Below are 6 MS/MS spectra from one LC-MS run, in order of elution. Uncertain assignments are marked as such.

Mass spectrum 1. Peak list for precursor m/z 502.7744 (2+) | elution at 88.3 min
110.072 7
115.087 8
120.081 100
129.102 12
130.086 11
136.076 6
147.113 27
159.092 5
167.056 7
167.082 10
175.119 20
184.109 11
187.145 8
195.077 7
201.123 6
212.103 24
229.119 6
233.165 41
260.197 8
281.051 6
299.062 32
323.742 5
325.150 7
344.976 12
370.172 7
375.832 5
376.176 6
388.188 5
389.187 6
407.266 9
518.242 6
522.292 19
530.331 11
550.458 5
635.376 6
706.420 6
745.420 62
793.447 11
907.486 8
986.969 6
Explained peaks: y1 +K = 147.113; y2 +L = 260.197; y3 +F = 407.266; y4 +D = 522.292; y5 +L = 635.376; y6 +A = 706.420; y7 +S = 793.447; y8 +N = 907.486; b2 +PN = 212.103; b4 +SA = 370.172; y1-18 = 129.102; y1-17 = 130.086; b2-17 = 195.077; a2 = 184.109; internal LD-28 = 201.123; internal LD = 229.119; imm. F = 120.081
Peptide: PNSALDFLK (very high)
Intensity explained: 49%
Bond coverage: 8 of 8
Species: Homo sapiens
Precursor neutral mass: 1003.534 Da

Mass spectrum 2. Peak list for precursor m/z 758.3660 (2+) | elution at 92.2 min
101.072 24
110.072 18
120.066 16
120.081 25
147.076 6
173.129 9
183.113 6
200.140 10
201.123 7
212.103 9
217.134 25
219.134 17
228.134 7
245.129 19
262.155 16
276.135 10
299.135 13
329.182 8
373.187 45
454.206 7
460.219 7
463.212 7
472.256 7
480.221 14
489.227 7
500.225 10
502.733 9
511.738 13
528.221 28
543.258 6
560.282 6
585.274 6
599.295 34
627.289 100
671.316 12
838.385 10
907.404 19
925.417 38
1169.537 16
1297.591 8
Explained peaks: y1 +T = 120.066; y2 +V = 219.134; b5 = 528.221; b6 +V = 627.289; b8 +PN = 838.385; b9 +S = 925.417; b9^2 = 463.212; b10^2 +P = 511.738; b11 +F = 1169.537; b11^2 = 585.274; b12 +Q = 1297.591; y2-18 = 201.123; y3-18 = 329.182; b9-18 = 907.404; b9-18^2 = 454.206; b10-18^2 = 502.733; a5 = 500.225; a6 = 599.295; internal QV-28 = 200.140; internal PN = 212.103; internal PF-28 = 217.134; internal QV = 228.134; internal PF = 245.129; internal FQ = 276.135; internal PNS = 299.135; internal PFQ = 373.187; internal SPFQ = 460.219; internal PFQV = 472.256; internal PNSPF = 543.258; internal PNSPFQ = 671.316; imm. Q = 101.072; imm. H = 110.072; imm. F = 120.081
Peptide: FGGEHVPNSPFQVT (very high)
Intensity explained: 90%
Bond coverage: 8 of 13
Species: Homo sapiens
Precursor neutral mass: 1514.717 Da

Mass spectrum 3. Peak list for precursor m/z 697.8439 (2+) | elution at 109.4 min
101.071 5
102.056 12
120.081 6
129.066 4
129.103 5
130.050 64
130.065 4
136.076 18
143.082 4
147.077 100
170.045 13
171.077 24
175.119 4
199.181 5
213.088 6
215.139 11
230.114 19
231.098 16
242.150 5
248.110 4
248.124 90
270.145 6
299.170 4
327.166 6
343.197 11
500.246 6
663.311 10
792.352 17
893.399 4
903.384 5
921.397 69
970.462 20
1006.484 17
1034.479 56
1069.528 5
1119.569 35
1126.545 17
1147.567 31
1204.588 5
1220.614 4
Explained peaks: y1 +Q = 147.077; y2 +T = 248.124; b4 = 500.246; b5 +Y = 663.311; b6 +E = 792.352; b7 +E = 921.397; b8 +L = 1034.479; b9 +L = 1147.567; y1-18 = 129.066; y1-17 = 130.050; y2-18 = 230.114; y2-17 = 231.098; y3-18 = 343.197; b7-18 = 903.384; a1 = 102.056; a7 = 893.399; a8 = 1006.484; a9 = 1119.569; internal LT = 215.139; imm. Q = 101.071; imm. Y = 136.076
Peptide: ERDVYEELLTQ (very high)
Intensity explained: 80%
Bond coverage: 7 of 10
Species: Homo sapiens
Precursor neutral mass: 1393.673 Da

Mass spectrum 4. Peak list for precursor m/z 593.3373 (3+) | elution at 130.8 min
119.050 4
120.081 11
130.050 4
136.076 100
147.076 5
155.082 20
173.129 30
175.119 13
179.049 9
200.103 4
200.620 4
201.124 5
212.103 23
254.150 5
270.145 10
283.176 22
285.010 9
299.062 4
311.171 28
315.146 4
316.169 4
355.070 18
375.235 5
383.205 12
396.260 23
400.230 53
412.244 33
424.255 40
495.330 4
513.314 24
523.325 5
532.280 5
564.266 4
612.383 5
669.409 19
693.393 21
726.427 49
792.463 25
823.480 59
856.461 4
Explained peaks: y1 +R = 175.119; y4 +PGA = 400.230; y4^2 = 200.620; y5 +L = 513.314; y6 +V = 612.383; y7 +G = 669.409; y8 +G = 726.427; y9 +P = 823.480; y9^2 = 412.244; b3 +VPG = 254.150; b6 +VGL = 523.325; b8 +P(+15.99)G = 693.393; b9 +V = 792.463; y4-17 = 383.205; a6 = 495.330; internal PG = 155.082; internal PGG = 212.103; internal P(+15.99)GV = 270.145; internal PGVG = 311.171; internal PGVGL = 424.255; imm. Y = 136.076
Peptide: VPGVGLP(+15.99)GVYPGGVLPGAR (moderate)
Precursor neutral mass: 1776.990 Da

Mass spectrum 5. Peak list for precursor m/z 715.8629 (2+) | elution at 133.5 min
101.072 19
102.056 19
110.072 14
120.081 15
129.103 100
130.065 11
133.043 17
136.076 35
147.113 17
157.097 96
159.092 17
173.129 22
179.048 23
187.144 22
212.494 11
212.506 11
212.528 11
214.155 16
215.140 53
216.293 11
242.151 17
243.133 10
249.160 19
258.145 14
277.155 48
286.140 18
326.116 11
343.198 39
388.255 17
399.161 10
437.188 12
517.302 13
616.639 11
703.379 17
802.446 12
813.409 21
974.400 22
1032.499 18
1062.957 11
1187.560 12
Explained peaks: y1 +K = 147.113; y3 +LQ = 388.255; y4 +E = 517.302; y5 +W = 703.379; y6 +V = 802.446; y8 +DD = 1032.499; b2 +GV = 157.097; b3 +E = 286.140; a2 = 129.103; a3 = 258.145; imm. Q = 101.072; imm. E = 102.056; imm. W = 159.092
Peptide: GVELDDVWELQK (very high)
Intensity explained: 42%
Bond coverage: 8 of 11
Species: Homo sapiens
Precursor neutral mass: 1429.711 Da

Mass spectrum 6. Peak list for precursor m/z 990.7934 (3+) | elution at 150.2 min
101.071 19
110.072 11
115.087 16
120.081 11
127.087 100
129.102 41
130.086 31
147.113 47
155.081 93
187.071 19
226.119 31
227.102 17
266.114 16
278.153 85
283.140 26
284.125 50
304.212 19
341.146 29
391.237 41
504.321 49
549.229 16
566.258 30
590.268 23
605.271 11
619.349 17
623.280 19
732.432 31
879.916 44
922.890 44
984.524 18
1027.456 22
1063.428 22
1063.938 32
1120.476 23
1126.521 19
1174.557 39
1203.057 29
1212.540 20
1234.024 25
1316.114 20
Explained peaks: y1 +K = 147.113; y2 +M = 278.153; y3 +I = 391.237; y4 +I = 504.321; y5 +D = 619.349; y6 +L = 732.432; y15^2 = 879.916; y21^2 = 1174.557; y22^2 +G = 1203.057; b2 +GP = 155.081; b3 +E = 284.125; b4 +G = 341.146; b6 +PQ = 566.258; b7 +G = 623.280; b11 = 1027.456; b13 +QG = 1212.540; b21^2 = 1063.428; b24^2 +ILD = 1234.024; y1-18 = 129.102; y1-17 = 130.086; b3-18 = 266.114; b6-17 = 549.229; b7-18 = 605.271; a2 = 127.087; internal EG = 187.071; internal PQ = 226.119; internal PE = 227.102; internal GPQ = 283.140; internal PP(+15.99)GHQG = 590.268; imm. Q = 101.071; imm. H = 110.072; b21^2 isotope = 1063.938
Peptide: GPEGPQGPP(+15.99)GHQGP(+15.99)P(+15.99)GPDEC(+57.02)EILDIIMK (very low) or GPEGPQGPP(+15.99)GHQGPP(+15.99)GP(+15.99)DEC(+57.02)EILDIIMK (very low)
Precursor neutral mass: 2969.358 Da

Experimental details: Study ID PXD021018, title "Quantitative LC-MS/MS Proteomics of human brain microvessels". The sample was prepared from Homo sapiens. Sample conditions: material: brain microvessels; extract: tryptic peptides (FASP). The protease here was trypsin. For these measurements the instrument was Q Exactive HF and fragmentation was done by HCD.